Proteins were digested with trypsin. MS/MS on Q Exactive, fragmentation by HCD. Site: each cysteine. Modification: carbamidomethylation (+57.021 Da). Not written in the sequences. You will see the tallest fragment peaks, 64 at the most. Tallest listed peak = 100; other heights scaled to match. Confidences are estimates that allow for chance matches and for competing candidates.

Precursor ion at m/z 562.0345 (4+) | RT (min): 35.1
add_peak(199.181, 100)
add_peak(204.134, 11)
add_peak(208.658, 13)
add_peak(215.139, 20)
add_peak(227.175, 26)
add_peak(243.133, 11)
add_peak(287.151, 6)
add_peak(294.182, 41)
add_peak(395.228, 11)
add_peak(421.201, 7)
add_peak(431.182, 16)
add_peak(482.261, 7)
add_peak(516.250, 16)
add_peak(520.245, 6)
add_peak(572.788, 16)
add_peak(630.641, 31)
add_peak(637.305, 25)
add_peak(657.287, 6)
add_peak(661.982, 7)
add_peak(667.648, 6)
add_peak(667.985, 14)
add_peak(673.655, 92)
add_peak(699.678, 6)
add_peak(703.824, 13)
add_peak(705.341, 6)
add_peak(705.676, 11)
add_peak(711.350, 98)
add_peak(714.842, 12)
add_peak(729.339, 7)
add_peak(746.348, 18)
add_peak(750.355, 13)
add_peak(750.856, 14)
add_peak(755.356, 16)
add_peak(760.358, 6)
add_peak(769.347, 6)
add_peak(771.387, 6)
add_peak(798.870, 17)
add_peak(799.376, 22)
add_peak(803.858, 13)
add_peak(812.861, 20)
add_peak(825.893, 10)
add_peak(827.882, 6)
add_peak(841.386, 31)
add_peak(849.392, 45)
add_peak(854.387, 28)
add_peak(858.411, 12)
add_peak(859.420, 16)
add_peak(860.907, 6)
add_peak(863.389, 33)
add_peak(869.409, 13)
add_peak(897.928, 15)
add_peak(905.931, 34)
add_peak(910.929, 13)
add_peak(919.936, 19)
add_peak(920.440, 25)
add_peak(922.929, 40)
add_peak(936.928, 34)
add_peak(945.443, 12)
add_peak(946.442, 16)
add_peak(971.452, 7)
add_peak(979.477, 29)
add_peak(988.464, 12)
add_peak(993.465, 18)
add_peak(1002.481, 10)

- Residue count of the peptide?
  Residue count: 18.

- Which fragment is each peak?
  294.18 -> y2 | 395.23 -> y3 | 482.26 -> y4 | 841.39 -> y7 | 421.20 -> y7^2 | 988.46 -> y8 | 572.79 -> y9^2 | 637.31 -> y10^2 | 750.36 -> y12^2 | 630.64 -> y15^3 | 673.66 -> y16^3 | 711.35 -> y17^3 | 227.18 -> b2 | 199.18 -> a2 | 215.14 -> int. LE-CO | 243.13 -> int. LE | 750.86 -> y12^2 M+1

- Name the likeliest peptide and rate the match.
  ILESFRPEERFPMMSTFK
Conf.: high
Could also be: none in contention

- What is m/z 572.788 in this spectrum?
  The ion observed at m/z 572.788 is y9^2. It represents the last 9 residues (RFPMMSTFK), charge 2+.

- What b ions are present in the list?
  b2.

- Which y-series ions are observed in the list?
  y2, y3, y4, y7, y8, y9, y10, y12, y15, y16 and y17.